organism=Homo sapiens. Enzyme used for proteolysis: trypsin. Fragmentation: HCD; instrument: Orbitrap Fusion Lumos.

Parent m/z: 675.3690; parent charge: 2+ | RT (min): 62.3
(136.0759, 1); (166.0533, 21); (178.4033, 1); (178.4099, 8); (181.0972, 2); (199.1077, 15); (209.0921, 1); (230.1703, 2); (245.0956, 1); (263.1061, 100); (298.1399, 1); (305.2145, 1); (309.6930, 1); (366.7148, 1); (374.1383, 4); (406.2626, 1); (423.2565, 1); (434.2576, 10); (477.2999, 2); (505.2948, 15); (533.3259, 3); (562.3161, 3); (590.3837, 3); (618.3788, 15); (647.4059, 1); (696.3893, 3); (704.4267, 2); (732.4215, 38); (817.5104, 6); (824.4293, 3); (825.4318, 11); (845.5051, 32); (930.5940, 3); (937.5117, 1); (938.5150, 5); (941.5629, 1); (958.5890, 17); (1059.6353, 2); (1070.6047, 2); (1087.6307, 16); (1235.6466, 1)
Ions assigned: y1 at 166.0533, y2-CH4SO at 199.1077, y2-H2O at 245.0956, y2 at 263.1061, cleaved tag at 305.2145, y3-H2O at 374.1383, a1 at 406.2626, b1 at 434.2576, a2 at 477.2999, b2 at 505.2948, a3 at 590.3837, b3 at 618.3788, a4 at 704.4267, b4 at 732.4215, a5 at 817.5104, b5 at 845.5051, a6 at 930.5940, b6-NH3 at 941.5629, b6 at 958.5890, a7 at 1059.6353, b7-NH3 at 1070.6047, b7 at 1087.6307
Proposed peptides:
- [TMTpro]-EAINLLEPM[Oxidation] [0.99]
Mods: a TMTpro tag on the N-terminus and oxidation on M9
Molecular formula: C53[13C]7H101N11[15N]2O19S
Theoretical neutral mass: 1348.7233 Da
Share of listed intensity explained: 86%
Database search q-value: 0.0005
Residues the ladder does not order: none